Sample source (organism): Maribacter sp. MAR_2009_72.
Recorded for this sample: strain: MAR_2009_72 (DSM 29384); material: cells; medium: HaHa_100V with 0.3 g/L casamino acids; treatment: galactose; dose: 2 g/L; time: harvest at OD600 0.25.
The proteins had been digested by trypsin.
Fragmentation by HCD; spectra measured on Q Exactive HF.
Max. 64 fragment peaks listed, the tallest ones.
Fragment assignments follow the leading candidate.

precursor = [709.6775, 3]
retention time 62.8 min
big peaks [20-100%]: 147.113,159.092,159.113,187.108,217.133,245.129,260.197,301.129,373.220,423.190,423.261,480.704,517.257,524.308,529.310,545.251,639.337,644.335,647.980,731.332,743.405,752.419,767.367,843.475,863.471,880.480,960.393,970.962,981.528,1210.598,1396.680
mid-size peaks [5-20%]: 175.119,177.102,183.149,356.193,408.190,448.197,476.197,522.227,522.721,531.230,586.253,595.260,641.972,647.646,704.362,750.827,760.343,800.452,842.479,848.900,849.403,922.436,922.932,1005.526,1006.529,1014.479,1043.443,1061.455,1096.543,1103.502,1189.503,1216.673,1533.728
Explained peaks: {"159.113": "a2", "752.419": "y6", "639.337": "y5", "187.108": "b2", "524.308": "y4", "970.962": "y15^2+", "1396.680": "y11", "1210.598": "y10", "880.480": "y7", "245.129": "int. PF", "260.197": "y2", "217.133": "int. PF-CO", "981.528": "y8", "147.113": "y1", "301.129": "int. YH", "545.251": "int. PFYH", "767.367": "y12^2+", "159.092": "immonium W", "423.261": "y3", "731.332": "int. PFYHW", "647.980": "y15^3+ isotope", "1096.543": "y9", "408.190": "int. PFY", "922.932": "y14^2+ isotope", "448.197": "int. FYH", "1533.728": "y12", "849.403": "y13^2+ isotope", "1014.479": "y16^2+", "922.436": "y14^2+", "848.900": "y13^2+", "647.646": "y15^3+"}
Candidate peptides:
1. VSPFYHWNDTQLDTYLK (99%)
PTMs: none
Calculated mass: 2126.0109 Da
Precursor error: -0.1 ppm
Share of listed intensity explained: 60%
Backbone bonds with an ion: 16 of 16
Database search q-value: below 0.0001
Measured neutral mass: 2126.011 Da